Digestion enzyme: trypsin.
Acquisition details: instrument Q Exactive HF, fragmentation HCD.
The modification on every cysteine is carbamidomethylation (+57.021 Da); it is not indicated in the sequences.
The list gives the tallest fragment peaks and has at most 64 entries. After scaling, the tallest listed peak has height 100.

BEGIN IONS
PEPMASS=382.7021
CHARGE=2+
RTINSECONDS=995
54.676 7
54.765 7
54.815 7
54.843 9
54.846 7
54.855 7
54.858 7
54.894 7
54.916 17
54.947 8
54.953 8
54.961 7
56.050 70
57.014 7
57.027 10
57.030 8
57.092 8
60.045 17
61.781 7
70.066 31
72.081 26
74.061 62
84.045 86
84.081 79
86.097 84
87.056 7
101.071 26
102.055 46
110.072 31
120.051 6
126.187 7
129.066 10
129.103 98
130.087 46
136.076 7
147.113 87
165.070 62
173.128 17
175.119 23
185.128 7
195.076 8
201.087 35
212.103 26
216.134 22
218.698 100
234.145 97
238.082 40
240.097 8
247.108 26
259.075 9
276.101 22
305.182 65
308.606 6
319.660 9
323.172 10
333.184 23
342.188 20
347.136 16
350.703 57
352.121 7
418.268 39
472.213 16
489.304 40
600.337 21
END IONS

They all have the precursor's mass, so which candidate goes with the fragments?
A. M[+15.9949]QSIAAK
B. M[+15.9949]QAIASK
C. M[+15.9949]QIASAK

It is B, M[+15.9949]QAIASK. Per candidate, the matched b and y ions number 3 for A, 7 for B and 4 for C.

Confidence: 0.99
Fragment matches: imm(S) = 60.045 | imm(Q-NH3) = 84.045 | imm(K-NH3) = 84.081 | imm(L/I) = 86.097 | imm(Q) = 101.071 | y(1)-H2O = 129.103 | y(1)-NH3 = 130.087 | y(1) = 147.113 | b(2)-CH4SO = 212.103 | y(2)-H2O = 216.134 | y(2) = 234.145 | b(2)-NH3 = 259.075 | b(2) = 276.101 | y(3) = 305.182 | b(3) = 347.136 | precursor-CH4SO²⁺ = 350.703 | y(4) = 418.268 | y(5) = 489.304 | y(6)-NH3 = 600.337